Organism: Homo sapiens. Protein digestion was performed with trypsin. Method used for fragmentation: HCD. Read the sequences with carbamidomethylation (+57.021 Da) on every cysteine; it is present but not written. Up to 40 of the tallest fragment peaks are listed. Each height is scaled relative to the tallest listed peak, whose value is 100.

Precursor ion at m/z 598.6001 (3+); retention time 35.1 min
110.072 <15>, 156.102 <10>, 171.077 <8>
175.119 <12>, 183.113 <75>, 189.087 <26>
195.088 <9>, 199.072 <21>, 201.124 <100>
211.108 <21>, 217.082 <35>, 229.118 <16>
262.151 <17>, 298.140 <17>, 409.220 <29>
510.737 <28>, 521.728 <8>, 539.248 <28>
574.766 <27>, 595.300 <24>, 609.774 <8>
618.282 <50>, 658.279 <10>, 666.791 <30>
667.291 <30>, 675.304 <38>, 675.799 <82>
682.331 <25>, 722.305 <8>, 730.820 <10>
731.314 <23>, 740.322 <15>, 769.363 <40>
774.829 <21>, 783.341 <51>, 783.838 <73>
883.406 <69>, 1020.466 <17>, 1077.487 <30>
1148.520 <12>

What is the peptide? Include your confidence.
- EVSENSAGHNSSWFSR (high)

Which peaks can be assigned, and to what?
ion	m/z
a2	201.12
y14++ isotope	783.84
y7	883.41
y14++	783.34
y11++	618.28
y6	769.36
y12++	675.30
internal-SE	217.08
y12-NH3++ isotope	667.29
y12-NH3++	666.79
y9	1077.49
y3	409.22
y9++	539.25
y8++	510.74
y10++	574.77
internal-SE-CO	189.09
y5	682.33
y4	595.30
y13-NH3++	731.31
internal-SE-H2O	199.07
y14-NH3++	774.83
b2-H2O	211.11
y8	1020.47
b3-H2O	298.14
y2	262.15
b2	229.12
imm H	110.07
y10	1148.52
y1	175.12
y13-H2O++	730.82
internal-GH	195.09
y11-NH3++	609.77

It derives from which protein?
Cas scaffolding protein family member 4 (CASS4, Q9NQ75), residues 371 to 386.

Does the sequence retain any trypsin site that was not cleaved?
Count: 0.